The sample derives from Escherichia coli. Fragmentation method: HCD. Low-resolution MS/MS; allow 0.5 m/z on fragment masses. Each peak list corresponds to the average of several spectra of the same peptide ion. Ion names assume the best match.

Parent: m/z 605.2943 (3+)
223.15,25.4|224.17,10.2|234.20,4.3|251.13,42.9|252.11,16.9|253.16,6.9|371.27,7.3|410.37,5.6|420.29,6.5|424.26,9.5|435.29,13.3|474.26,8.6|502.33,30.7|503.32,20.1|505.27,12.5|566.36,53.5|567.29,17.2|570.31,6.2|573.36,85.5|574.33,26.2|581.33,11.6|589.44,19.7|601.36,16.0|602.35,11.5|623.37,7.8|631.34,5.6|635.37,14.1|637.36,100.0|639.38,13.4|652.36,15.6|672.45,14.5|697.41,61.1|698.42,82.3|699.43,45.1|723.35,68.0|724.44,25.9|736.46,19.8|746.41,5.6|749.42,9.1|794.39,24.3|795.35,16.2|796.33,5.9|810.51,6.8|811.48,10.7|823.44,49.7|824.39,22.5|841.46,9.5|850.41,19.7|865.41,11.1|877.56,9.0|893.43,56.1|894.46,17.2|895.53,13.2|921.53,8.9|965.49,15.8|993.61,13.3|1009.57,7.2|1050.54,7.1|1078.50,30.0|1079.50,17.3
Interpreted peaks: y4 (566.36); y5 (637.36); y6 (736.46); y7 (850.41); y8 (921.53); b6 (581.33); b7 (652.36); b8 (723.35); b10 (893.43); b12 (1078.50); b13++ (589.44); b15++ (698.42); b17-H2O++ (811.48); a5 (424.26); a12 (1050.54); y4 M+1 (567.29); b8 M+1 (724.44); b10 M+1 (894.46); b12 M+1 (1079.50)
Interpretation: GDAAHEAAVAANVAM[+15.9949]LMR
Chance of being right: 55%
Alternative assignments: GDAAHEAAVAANVAMLM[+15.9949]R [45%]
These differ only in where the modification sits.